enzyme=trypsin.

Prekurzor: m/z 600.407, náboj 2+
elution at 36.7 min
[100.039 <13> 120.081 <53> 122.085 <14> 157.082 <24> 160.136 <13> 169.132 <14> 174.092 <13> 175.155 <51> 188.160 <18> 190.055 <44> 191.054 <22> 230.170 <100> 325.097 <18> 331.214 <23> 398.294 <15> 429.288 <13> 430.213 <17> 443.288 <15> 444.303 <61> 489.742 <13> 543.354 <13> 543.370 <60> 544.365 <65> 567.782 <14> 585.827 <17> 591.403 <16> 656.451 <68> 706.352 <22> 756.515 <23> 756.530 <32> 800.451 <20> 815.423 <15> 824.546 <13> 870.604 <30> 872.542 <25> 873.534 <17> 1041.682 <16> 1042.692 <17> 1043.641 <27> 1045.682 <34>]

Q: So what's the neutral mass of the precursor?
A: 1198.799 Da, obtained as 2 × (m/z − 1.00728).

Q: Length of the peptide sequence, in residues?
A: Its length is 7 residues.

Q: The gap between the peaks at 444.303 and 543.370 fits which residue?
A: The step is 99.067; valine (V) has residue mass 99.068 and matches it.

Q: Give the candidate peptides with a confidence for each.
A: {"[TMT6plex]-TLVLPAK[TMT6plex]": 0.90}

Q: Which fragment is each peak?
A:
intact tag: 230.170
b1: 331.214
b2: 444.303
b3: 543.370
y3: 544.365
prec-H2O++: 591.403
b4: 656.451
y5: 756.515
b6: 824.546

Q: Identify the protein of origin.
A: histidine--tRNA ligase (HaLaN_02268, A0A699YBB3, Haematococcus lacustris), residues 95 to 101.